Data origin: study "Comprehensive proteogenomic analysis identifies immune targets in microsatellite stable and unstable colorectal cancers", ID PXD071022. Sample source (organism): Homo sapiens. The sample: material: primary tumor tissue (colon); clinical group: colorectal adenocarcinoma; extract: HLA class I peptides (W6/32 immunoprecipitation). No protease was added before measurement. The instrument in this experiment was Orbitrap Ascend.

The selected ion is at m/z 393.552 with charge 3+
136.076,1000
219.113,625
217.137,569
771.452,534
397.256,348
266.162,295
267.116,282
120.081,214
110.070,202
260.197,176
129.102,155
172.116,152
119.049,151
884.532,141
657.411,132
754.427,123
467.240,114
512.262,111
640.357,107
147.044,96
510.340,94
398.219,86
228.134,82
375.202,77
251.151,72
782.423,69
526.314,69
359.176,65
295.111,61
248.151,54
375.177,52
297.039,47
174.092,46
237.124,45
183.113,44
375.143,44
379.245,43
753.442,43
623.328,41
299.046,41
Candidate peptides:
* YMINFIHKL, probability 0.99
Mods: none | Elemental formula: C57H87N13O12S | Calculated monoisotopic mass: 1177.6318 Da | Intensity explained: 63% | Bond coverage: 6 of 8 | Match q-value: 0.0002 | Order not fixed by the main ion series: Y1-M2, K8-L9
Peaks accounted for:
| m/z | ion |
|---|---|
| 110.070 | imm. H |
| 120.081 | imm. F |
| 136.076 | imm. Y |
| 228.134 | int. IN |
| 251.151 | int. IH |
| 260.197 | y2 |
| 266.162 | int. HK |
| 267.116 | a2 |
| 295.111 | b2 |
| 359.176 | int. MIN |
| 375.202 | int. INF |
| 379.245 | y3-H2O |
| 397.256 | y3 |
| 398.219 | int. FIH |
| 510.340 | y4 |
| 512.262 | int. NFIH |
| 526.314 | int. FIHK |
| 657.411 | y5 |
| 754.427 | y6-NH3 |
| 771.452 | y6 |
| 884.532 | y7 |